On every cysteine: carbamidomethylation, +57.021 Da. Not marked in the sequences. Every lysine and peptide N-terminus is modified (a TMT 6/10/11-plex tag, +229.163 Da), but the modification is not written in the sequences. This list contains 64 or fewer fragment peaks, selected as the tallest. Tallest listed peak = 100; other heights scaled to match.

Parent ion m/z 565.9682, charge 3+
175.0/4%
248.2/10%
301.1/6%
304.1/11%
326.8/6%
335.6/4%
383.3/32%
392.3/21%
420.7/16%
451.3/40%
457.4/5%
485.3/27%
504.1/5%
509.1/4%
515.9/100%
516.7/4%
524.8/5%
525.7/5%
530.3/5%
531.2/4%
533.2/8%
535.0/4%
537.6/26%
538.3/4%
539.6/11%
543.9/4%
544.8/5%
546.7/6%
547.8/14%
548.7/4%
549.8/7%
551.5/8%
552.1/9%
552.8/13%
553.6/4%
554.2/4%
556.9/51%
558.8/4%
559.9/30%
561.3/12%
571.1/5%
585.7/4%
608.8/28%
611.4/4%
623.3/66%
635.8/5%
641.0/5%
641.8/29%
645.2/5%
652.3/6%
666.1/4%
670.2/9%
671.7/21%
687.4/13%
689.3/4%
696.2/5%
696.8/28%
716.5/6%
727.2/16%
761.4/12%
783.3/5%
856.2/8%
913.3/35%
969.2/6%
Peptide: APQGSLGEYLFER (prob. 99%)
Mods: only the fixed ones
Monoisotopic mass: 1694.8831 Da
Error: -0.2 ppm
Matched intensity: 50%
Cleavages seen: 10 of 12
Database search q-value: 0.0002
Measured neutral mass: 1694.883 Da
Termini: one end was not made by the enzyme
Residues whose order the peaks leave open: P2-Q3, Y9-L10
Peak annotations:
175.0	y1
301.1	b1
304.1	y2
383.3	b6-H2O^2
392.3	b6^2
420.7	b7^2
451.3	y3
457.4	y7^2
485.3	b8^2
556.9	y9^2
559.9	p-H2O^3
585.7	y10^2
623.3	b10^2
652.3	b5-H2O
670.2	b5
696.8	b11^2
727.2	y5
761.4	b12^2
783.3	b6
856.2	y6
913.3	y7

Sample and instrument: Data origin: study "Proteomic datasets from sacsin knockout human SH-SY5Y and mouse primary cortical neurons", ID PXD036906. The origin of the sample is Mus musculus. Digestion enzyme: trypsin. The peptide ions were fragmented by CID. Fragment tolerance: 0.5 m/z.